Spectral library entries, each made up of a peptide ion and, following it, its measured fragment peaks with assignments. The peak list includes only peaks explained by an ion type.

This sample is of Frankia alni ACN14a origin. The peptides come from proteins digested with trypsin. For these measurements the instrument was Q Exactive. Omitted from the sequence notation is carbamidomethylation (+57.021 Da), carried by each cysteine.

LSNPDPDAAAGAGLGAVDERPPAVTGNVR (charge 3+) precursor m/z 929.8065
BEGIN PEAKS
201.123 ; intensité 1 (b_2)
202.082 ; intensité 2 (internal SN)
212.102 ; intensité 5 (internal NP)
213.087 ; intensité 10 (internal PD)
284.124 ; intensité 6 (internal PDA)
297.156 ; intensité 6 (b_3-H2O)
315.166 ; intensité 5 (b_3)
327.129 ; intensité 7 (internal NPD)
355.160 ; intensité 5 (internal PDAA)
399.151 ; intensité 1 (internal DPDA)
425.168 ; intensité 3 (internal PDPD)
426.197 ; intensité 3 (internal PDAAA)
510.218 ; intensité 3 (b_5-NH3)
527.244 ; intensité 6 (b_5)
567.238 ; intensité 2 (internal PDPDAA)
598.332 ; intensité 19 (y_11 2+)
740.893 ; intensité 1 (y_14 2+)
769.410 ; intensité 11 (y_15 2+)
825.083 ; intensité 9 (y_26 3+)
825.946 ; intensité 4 (y_16 2+)
854.465 ; intensité 15 (y_17 2+)
889.978 ; intensité 8 (y_18 2+)
910.506 ; intensité 7 (y_9)
918.489 ; intensité 40 (y_19 2+)
954.010 ; intensité 34 (y_20 2+)
989.527 ; intensité 27 (y_21 2+)
1025.045 ; intensité 27 (y_22 2+)
1082.558 ; intensité 9 (y_23 2+)
1122.083 ; intensité 4 (y_24-H2O 2+)
1122.571 ; intensité 4 (y_24-NH3 2+)
1131.090 ; intensité 100 (y_24 2+)
1188.602 ; intensité 9 (y_25 2+)
1195.658 ; intensité 10 (y_11)
1228.619 ; intensité 2 (y_26-NH3 2+)
1237.130 ; intensité 26 (y_26 2+)
END PEAKS
How sure: 0.99

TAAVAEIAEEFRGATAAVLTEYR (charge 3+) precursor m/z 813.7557
BEGIN PEAKS
173.092 ; intensité 43 (b_2)
175.119 ; intensité 40 (y_1)
244.129 ; intensité 59 (b_3)
315.204 ; intensité 12 (a_4)
321.155 ; intensité 12 (y_2-NH3)
338.183 ; intensité 22 (y_2)
343.200 ; intensité 12 (b_4)
727.893 ; intensité 11 (y_13 2+)
728.393 ; intensité 13 (y_13 2+ isotope)
780.424 ; intensité 10 (y_6)
833.447 ; intensité 10 (y_7-H2O)
856.935 ; intensité 13 (y_15 2+)
857.438 ; intensité 18 (y_15 2+ isotope)
892.454 ; intensité 42 (y_16 2+)
948.996 ; intensité 38 (y_17 2+)
1013.517 ; intensité 47 (y_18 2+)
1049.036 ; intensité 100 (y_19 2+)
1098.576 ; intensité 26 (y_20 2+)
1134.095 ; intensité 29 (y_21 2+)
END PEAKS
How sure: 0.99

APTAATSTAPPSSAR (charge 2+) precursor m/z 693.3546
BEGIN PEAKS
141.102 ; intensité 23 (a_2)
145.097 ; intensité 1 (internal TA-CO)
155.082 ; intensité 2 (internal TA-H2O)
169.097 ; intensité 22 (b_2)
171.113 ; intensité 4 (internal PT-CO)
173.092 ; intensité 7 (internal TA)
175.119 ; intensité 8 (y_1)
181.097 ; intensité 5 (internal PT-H2O)
199.108 ; intensité 10 (internal PT)
226.118 ; intensité 9 (internal TAA-H2O)
244.129 ; intensité 5 (internal TAA)
252.134 ; intensité 20 (b_3-H2O)
270.144 ; intensité 31 (b_3)
313.187 ; intensité 9 (a_4)
323.171 ; intensité 15 (b_4-H2O)
341.182 ; intensité 38 (b_4)
384.224 ; intensité 12 (a_5)
394.210 ; intensité 9 (b_5-H2O)
412.220 ; intensité 16 (b_5)
440.214 ; intensité 2 (internal PPSSA)
442.230 ; intensité 6 (internal PTAAT)
495.257 ; intensité 10 (b_6-H2O)
513.266 ; intensité 7 (b_6)
517.272 ; intensité 7 (y_5)
582.286 ; intensité 5 (b_7-H2O)
597.300 ; intensité 10 (y_6-NH3)
600.301 ; intensité 4 (b_7)
614.326 ; intensité 100 (y_6)
648.832 ; intensité 5 (y_14-H2O 2+)
657.837 ; intensité 6 (y_14 2+)
683.335 ; intensité 7 (b_8-H2O)
684.348 ; intensité 8 (prec-H2O 2+)
685.363 ; intensité 32 (y_7)
701.347 ; intensité 2 (b_8)
754.370 ; intensité 5 (b_9-H2O)
772.385 ; intensité 2 (b_9)
786.410 ; intensité 32 (y_8)
873.443 ; intensité 54 (y_9)
956.475 ; intensité 4 (y_10-H2O)
974.491 ; intensité 75 (y_10)
1027.519 ; intensité 6 (y_11-H2O)
1045.528 ; intensité 46 (y_11)
1116.567 ; intensité 21 (y_12)
1217.610 ; intensité 18 (y_13)
END PEAKS
How sure: 0.99

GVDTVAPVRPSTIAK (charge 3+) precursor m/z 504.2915
BEGIN PEAKS
129.102 ; intensité 100 (a_2)
130.086 ; intensité 9 (y_1-NH3)
143.118 ; intensité 7 (internal VA-CO)
147.113 ; intensité 14 (y_1)
157.097 ; intensité 26 (b_2)
171.113 ; intensité 5 (internal VA)
189.087 ; intensité 5 (internal ST)
199.072 ; intensité 3 (internal DT-H2O)
200.139 ; intensité 4 (y_2-H2O)
201.124 ; intensité 5 (y_2-NH3)
217.082 ; intensité 10 (internal DT)
218.150 ; intensité 14 (y_2)
272.126 ; intensité 4 (b_3)
298.140 ; intensité 16 (internal VDT-H2O)
316.151 ; intensité 8 (internal VDT)
355.165 ; intensité 3 (b_4-H2O)
484.798 ; intensité 15 (y_9 2+)
520.317 ; intensité 22 (y_10 2+)
569.852 ; intensité 8 (y_11 2+)
620.372 ; intensité 11 (y_12 2+)
668.884 ; intensité 7 (y_13-H2O 2+)
677.888 ; intensité 21 (y_13 2+)
968.588 ; intensité 19 (y_9)
1039.628 ; intensité 10 (y_10)
END PEAKS
How sure: 0.99